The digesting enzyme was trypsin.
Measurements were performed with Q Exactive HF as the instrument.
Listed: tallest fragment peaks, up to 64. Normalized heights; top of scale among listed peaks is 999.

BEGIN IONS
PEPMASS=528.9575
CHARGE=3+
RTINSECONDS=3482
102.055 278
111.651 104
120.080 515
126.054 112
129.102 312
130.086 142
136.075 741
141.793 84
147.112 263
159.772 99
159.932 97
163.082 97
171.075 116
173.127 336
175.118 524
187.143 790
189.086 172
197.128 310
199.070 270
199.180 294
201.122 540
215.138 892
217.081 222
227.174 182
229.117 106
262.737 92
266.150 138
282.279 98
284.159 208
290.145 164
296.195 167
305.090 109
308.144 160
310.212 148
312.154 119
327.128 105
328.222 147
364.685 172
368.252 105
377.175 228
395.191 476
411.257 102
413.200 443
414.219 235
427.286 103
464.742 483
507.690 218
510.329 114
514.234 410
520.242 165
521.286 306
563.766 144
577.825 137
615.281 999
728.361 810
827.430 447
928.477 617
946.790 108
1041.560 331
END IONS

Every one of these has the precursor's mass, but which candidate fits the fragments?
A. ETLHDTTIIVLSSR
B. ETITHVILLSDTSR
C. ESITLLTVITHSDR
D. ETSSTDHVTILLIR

Option C. Number of matched b and y ions: 1 for A, 1 for B, 16 for C and 1 for D.

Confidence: very strong
What each peak is:
102.06: a1
173.13: int SI-CO
175.12: y1
187.14: int IT-CO
189.09: a2
197.13: int IT-H2O
199.07: b2-H2O
199.18: int LL-CO
201.12: int SI
215.14: int IT
217.08: b2
227.17: int LL
290.15: y2
308.14: y5²⁺
310.21: int ITL-H2O
312.15: b3-H2O
328.22: int ITL
364.69: y6²⁺
377.18: y3
413.20: b4-H2O
414.22: y7²⁺
427.29: int LLTV
464.74: y8²⁺
514.23: y4
521.29: y9²⁺
577.83: y10²⁺
615.28: y5
728.36: y6
827.43: y7
928.48: y8
1041.56: y9